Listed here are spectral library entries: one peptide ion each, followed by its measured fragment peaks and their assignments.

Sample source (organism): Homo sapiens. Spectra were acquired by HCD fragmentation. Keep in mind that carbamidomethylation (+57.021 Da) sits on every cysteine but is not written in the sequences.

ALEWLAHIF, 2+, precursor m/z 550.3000
(83.9258,2); (86.0969,73) <imm(L/I)>;
(102.0551,8) <imm(E)>; (103.1684,2);
(110.0714,23) <imm(H)>; (118.7937,2);
(118.9721,3); (119.6384,2);
(120.0810,11) <imm(F)>; (129.1019,3);
(130.0648,3); (143.1174,3);
(157.1334,100) <a2+>; (159.0917,13) <imm(W)>;
(166.0863,4) <y1+>; (172.1085,2);
(185.1285,48) <b2+>; (209.1032,21) <internal-AH>;
(215.1397,3); (223.1554,2) <internal-HI-CO>;
(229.6100,3); (251.1496,16) <internal-HI>;
(279.1691,3) <y2+>; (298.1185,3) <internal-EW-H2O>;
(314.1714,12) <b3+>; (316.1306,3) <internal-EW>;
(322.1872,29) <internal-LAH>; (329.1960,3);
(339.1690,2); (416.2294,18) <y3+>;
(429.2107,3) <internal-LEW>; (435.2693,3) <internal-LAHI>;
(456.6953,2); (487.2674,18) <y4+>;
(494.7599,2); (500.2486,4) <b4+>;
(508.2672,11) <internal-WLAH>; (591.3008,2);
(593.3491,5); (600.3505,5) <y5+>;
(609.3149,3); (619.2935,3);
(621.3522,9); (637.3083,14);
(731.4205,2); (750.3944,10);
(786.4308,10) <y6+>; (881.3137,3);
(915.4656,10) <y7+>
Estimated confidence: 99%